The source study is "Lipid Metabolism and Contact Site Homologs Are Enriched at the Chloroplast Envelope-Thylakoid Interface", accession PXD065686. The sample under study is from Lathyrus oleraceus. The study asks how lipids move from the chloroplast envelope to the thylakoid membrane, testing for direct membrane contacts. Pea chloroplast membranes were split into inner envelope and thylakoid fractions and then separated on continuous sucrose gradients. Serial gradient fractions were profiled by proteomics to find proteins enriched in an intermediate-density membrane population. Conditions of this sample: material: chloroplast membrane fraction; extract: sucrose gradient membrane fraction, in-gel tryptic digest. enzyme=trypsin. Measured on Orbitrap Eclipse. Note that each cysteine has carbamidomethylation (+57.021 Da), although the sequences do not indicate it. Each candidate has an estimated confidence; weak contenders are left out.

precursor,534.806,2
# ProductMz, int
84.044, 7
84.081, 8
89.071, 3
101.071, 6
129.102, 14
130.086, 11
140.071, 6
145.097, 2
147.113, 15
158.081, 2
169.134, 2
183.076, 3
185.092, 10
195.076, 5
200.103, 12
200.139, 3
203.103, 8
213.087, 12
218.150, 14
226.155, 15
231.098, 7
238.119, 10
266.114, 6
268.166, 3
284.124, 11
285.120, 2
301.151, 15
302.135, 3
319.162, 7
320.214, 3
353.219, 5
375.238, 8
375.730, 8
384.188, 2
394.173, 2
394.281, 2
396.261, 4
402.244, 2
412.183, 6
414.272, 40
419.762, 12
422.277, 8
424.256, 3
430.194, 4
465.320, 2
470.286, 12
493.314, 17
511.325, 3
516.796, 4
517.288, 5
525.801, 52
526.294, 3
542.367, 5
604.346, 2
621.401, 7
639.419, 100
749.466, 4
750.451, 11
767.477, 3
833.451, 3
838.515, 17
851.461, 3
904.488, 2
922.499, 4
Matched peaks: 147.113 [y1 +K]; 218.150 [y2 +A]; 414.272 [y4 +PV]; 542.367 [y5 +K]; 639.419 [y6 +P]; 320.214 [y6^2+]; 767.477 [y7 +Q]; 838.515 [y8 +A]; 419.762 [y8^2+]; 470.286 [y9^2+ +T]; 231.098 [b2 +ET]; 302.135 [b3 +A]; 430.194 [b4 +Q]; 851.461 [b8]; 922.499 [b9 +A]; 129.102 [y1-H2O]; 130.086 [y1-NH3]; 200.139 [y2-H2O]; 396.261 [y4-H2O]; 750.451 [y7-NH3]; 375.730 [y7-NH3^2+]; 213.087 [b2-H2O]; 284.124 [b3-H2O]; 412.183 [b4-H2O]; 833.451 [b8-H2O]; 904.488 [b9-H2O]; 203.103 [a2]; 525.801 [precursor-H2O^2+]; 526.294 [precursor-NH3^2+]; 200.103 [int. AQ]; 226.155 [int. PK]; 268.166 [int. PVA]; 301.151 [int. TAQ]; 422.277 [int. PKPV]; 493.314 [int. PKPVA]; 84.044 [imm(E-H2O)]; 84.081 [imm(K-NH3)]; 101.071 [imm(Q)]
Plausible peptides: {"ETAQPKPVAK": "99%"}
PTMs: none
Formula: C47H81N13O15
Calculated mass: 1067.5975 Da
Bond coverage: 8 of 9
Taxon: Pisum sativum
Order not fixed by the main ion series: P7-V8